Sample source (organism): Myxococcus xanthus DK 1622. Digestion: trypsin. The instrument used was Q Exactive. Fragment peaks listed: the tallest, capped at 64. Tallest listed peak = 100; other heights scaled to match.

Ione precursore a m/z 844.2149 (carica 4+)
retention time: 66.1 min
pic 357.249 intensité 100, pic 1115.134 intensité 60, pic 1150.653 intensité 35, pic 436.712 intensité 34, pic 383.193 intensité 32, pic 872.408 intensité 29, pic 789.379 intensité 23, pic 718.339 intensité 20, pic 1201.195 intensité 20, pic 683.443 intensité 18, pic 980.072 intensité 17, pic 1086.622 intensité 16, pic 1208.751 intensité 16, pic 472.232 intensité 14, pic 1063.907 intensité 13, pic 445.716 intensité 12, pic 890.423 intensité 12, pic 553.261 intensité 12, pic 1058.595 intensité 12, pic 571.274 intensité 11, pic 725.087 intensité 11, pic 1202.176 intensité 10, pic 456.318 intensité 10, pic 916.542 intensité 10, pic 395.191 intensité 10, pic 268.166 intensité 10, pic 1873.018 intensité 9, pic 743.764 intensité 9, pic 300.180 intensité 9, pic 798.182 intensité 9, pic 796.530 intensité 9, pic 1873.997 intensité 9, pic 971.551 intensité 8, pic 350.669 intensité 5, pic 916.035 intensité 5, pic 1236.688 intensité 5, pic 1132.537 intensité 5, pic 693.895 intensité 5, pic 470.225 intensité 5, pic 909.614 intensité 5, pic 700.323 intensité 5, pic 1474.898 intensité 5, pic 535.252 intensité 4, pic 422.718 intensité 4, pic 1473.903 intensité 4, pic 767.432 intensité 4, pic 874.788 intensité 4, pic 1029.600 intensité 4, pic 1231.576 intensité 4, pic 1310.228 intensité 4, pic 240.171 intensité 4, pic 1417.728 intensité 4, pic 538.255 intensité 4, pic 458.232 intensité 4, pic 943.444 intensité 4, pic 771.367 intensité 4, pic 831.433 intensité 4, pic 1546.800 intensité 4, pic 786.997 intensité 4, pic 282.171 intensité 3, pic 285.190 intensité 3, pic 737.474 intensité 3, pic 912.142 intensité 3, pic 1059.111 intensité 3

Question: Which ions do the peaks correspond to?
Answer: {"357.25": "y3 +PLK", "456.32": "y4 +V", "683.44": "y6 +NL", "796.53": "y7 +I", "909.61": "y8 +L", "1208.75": "y11 +GEL", "1473.90": "y13 +HK", "787.00": "y14²⁺ +V", "916.04": "y16²⁺ +EE", "980.07": "y17²⁺ +Q", "1029.60": "y18²⁺ +V", "1086.62": "y20²⁺ +GG", "1115.13": "y21²⁺ +G", "743.76": "y21³⁺", "1150.65": "y22²⁺ +A", "767.43": "y22³⁺", "1236.69": "y24²⁺ +AT", "1310.23": "y25²⁺ +F", "1063.91": "y31³⁺", "798.18": "y31⁴⁺", "971.55": "y17-NH3²⁺", "268.17": "internal-LPG", "383.19": "internal-PGID", "470.23": "internal-PGIDS", "571.27": "internal-PGIDST", "916.54": "y16²⁺ isotope", "1474.90": "y13 isotope"}

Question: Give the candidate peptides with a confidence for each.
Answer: ALPGIDSTFATAGGGVQEEVHKGELLINLVPLK (99%)